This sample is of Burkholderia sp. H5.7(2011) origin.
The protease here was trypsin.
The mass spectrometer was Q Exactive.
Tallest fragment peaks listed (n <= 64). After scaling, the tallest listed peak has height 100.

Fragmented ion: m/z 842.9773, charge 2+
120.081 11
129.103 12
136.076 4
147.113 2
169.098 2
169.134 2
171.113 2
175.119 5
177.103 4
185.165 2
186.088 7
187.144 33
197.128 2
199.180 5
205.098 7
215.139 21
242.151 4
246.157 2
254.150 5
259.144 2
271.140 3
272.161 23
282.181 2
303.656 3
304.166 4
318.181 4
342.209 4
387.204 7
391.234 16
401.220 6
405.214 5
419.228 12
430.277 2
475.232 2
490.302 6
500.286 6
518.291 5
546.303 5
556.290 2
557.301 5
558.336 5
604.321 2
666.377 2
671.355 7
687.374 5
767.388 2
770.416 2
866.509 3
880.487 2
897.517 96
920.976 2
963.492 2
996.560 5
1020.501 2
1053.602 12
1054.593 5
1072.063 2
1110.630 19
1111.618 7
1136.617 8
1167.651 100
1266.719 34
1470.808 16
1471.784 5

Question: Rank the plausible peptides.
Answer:
1. TIGFVGGGVPIEQALRA [confident]

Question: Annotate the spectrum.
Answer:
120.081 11 imm F
129.103 12 none
136.076 4 none
147.113 2 none
169.098 2 none
169.134 2 none
171.113 2 int. IG
175.119 5 none
177.103 4 int. GF-CO
185.165 2 none
186.088 7 none
187.144 33 a2
197.128 2 b2-H2O
199.180 5 none
205.098 7 int. GF
215.139 21 b2
242.151 4 none
246.157 2 y2
254.150 5 b3-H2O
259.144 2 none
271.140 3 int. VGGG
272.161 23 b3
282.181 2 none
303.656 3 none
304.166 4 int. GFV
318.181 4 int. IGF
342.209 4 none
387.204 7 none
391.234 16 a4
401.220 6 b4-H2O
405.214 5 none
419.228 12 b4
430.277 2 y4
475.232 2 none
490.302 6 none
500.286 6 b5-H2O
518.291 5 none
546.303 5 none
556.290 2 none
557.301 5 none
558.336 5 y5
604.321 2 none
666.377 2 none
671.355 7 b8-H2O
687.374 5 y6
767.388 2 none
770.416 2 b9-H2O
866.509 3 none
880.487 2 y8-NH3
897.517 96 y8
920.976 2 none
963.492 2 none
996.560 5 none
1020.501 2 none
1053.602 12 y10
1054.593 5 none
1072.063 2 none
1110.630 19 y11
1111.618 7 none
1136.617 8 none
1167.651 100 y12
1266.719 34 y13
1470.808 16 y15
1471.784 5 none

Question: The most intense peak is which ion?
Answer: You are looking at y12 at m/z 1167.651, which corresponds to the last 12 residues (GGGVPIEQALRA), charge 1+.

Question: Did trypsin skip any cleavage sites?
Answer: After R16; 1 in total.